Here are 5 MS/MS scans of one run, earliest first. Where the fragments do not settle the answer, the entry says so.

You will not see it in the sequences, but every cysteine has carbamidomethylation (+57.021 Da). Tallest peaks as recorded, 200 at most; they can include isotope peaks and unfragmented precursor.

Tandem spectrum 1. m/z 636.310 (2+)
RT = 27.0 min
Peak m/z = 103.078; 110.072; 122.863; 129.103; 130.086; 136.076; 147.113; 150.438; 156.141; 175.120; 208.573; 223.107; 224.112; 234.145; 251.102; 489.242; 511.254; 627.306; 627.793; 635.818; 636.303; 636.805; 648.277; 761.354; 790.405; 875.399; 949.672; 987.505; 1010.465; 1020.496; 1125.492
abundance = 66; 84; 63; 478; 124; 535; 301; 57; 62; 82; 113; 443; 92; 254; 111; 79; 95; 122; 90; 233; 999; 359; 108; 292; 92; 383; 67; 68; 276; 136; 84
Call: (ac)-RSTCTINYSK, 80%
Matched peaks: y1-H2O = 129.103, y1-NH3 = 130.086, Y immonium = 136.076, y1 = 147.113, int(YS-CO) = 223.107, int(YS-CO) iso1 = 224.112, y2 = 234.145, int(YS) = 251.102, y4 = 511.254, parent-H2O++ = 627.306, parent-NH3++ = 627.793, parent++ = 636.303, parent++ iso1 = 636.805, b5 = 648.277, b6 = 761.354, b7 = 875.399, b9 = 1125.492

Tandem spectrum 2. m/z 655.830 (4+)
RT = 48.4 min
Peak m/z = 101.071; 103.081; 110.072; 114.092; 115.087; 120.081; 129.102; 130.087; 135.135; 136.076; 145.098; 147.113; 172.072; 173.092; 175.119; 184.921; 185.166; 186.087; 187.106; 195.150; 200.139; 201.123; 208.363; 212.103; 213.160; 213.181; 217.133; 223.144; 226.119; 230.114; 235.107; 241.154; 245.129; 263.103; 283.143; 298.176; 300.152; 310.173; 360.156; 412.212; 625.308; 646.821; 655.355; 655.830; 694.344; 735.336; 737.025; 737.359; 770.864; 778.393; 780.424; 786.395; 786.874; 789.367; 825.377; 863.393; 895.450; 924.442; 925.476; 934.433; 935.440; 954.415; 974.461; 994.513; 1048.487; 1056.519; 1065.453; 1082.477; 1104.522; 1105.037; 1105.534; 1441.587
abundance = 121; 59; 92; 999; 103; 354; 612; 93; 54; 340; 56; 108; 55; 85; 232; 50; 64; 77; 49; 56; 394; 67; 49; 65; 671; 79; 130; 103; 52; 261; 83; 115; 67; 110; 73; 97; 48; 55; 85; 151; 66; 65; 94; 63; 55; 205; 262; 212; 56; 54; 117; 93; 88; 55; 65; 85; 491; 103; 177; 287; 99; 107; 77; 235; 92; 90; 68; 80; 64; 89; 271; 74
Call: (ac)-VVGNPFDSKTEQGPQVDETQFKK, 35%
Matched peaks: Q immonium = 101.071, a1 = 114.092, F immonium = 120.081, y1-H2O = 129.102, y1-NH3 = 130.087, y1 = 147.113, int(GN) = 172.072, int(QG) = 186.087, int(NP) = 212.103, a2 = 213.160, int(PF-CO) = 217.133, b2-H2O = 223.144, int(PQ) = 226.119, int(TQ) = 230.114, int(FD-CO) = 235.107, b2 = 241.154, int(PF) = 245.129, int(FD) = 263.103, b3 = 298.176, int(PFD) = 360.156, b4 = 412.212, parent++++ = 655.830, y12-NH3++ = 694.344, y19+++ = 737.025, y19+++ iso1 = 737.359, y6 = 780.424, y7 = 895.450, y16++ = 925.476, y17-NH3++ = 974.461, y8 = 994.513, y18++ = 1056.519, y9-NH3 = 1105.534

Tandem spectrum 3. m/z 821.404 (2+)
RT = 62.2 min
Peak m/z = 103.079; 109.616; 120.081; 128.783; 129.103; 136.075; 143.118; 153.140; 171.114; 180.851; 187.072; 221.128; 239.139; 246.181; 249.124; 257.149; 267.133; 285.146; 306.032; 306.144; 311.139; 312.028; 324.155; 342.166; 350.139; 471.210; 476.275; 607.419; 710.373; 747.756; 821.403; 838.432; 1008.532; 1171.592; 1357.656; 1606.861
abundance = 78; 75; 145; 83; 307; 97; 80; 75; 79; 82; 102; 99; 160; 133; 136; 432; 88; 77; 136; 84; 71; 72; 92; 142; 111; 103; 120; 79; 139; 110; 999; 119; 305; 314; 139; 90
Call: (ac)-ELGEYGLQAYTEVK, 65%
Matched peaks: y1-H2O = 129.103, Y immonium = 136.075, int(LG-CO) = 143.118, int(LG) = 171.114, int(GE) = 187.072, y2 = 246.181, a2 = 257.149, b2-H2O = 267.133, b2 = 285.146, b3-H2O = 324.155, b3 = 342.166, b4 = 471.210, y4 = 476.275, y6 = 710.373, parent++ = 821.403, y7 = 838.432, y9 = 1008.532, y10 = 1171.592, y12 = 1357.656

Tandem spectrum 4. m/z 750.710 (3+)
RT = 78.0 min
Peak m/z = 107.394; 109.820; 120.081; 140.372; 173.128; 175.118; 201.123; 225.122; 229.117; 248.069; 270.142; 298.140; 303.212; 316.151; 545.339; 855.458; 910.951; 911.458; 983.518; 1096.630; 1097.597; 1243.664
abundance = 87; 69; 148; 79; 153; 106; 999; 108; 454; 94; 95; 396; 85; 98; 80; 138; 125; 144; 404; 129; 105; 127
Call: DLSLSCTTQFLQYFLEKR at M+1, 98%
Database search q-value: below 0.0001
Matched peaks: F immonium = 120.081, y1 = 175.118, a2 = 201.123, b2 = 229.117, int(SC) = 248.069, b3-H2O = 298.140, y2 = 303.212, b3 = 316.151, y4 = 545.339, y6 = 855.458, y14++ = 910.951, y14++ iso1 = 911.458, y7 = 983.518, y8 = 1096.630, y9 = 1243.664

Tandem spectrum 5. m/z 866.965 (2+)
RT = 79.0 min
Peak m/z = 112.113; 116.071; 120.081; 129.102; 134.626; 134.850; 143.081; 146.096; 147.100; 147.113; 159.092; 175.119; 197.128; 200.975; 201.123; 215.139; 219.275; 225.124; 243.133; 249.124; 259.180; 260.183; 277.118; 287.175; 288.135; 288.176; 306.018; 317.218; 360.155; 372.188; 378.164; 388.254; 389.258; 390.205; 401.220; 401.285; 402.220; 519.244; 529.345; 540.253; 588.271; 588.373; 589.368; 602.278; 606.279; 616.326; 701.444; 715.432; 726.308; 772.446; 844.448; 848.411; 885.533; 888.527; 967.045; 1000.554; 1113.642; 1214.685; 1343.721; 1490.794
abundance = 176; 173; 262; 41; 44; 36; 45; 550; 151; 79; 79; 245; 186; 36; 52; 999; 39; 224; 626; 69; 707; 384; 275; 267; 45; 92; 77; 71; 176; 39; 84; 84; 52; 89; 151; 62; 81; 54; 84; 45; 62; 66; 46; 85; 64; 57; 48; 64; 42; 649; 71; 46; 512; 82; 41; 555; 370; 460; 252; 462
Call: (ac)-TVFETLDIGWQLLR, 75%
Matched peaks: a1 = 116.071, F immonium = 120.081, W immonium = 159.092, y1 = 175.119, a2 = 215.139, b2-H2O = 225.124, b2 = 243.133, int(FE-CO) = 249.124, int(FE) = 277.118, int(FET-H2O) = 360.155, b3-H2O = 372.188, int(FET) = 378.164, b3 = 390.205, y3 = 401.285, b4 = 519.244, y4 = 529.345, b5-H2O = 602.278, y5 = 715.432, y6 = 772.446, b7 = 848.411, y7 = 885.533, y8 = 1000.554, y9 = 1113.642, y10 = 1214.685, y11 = 1343.721, y12 = 1490.794

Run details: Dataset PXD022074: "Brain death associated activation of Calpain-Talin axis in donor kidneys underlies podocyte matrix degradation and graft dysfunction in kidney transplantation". organism=Homo sapiens. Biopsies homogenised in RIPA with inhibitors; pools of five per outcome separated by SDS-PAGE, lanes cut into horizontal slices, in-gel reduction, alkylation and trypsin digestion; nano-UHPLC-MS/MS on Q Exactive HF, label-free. The sample: run type: fraction series; material: kidney cortex biopsy, pooled; fraction: gel slice 13. The digesting enzyme was trypsin. Mass spectrometer: Q Exactive HF.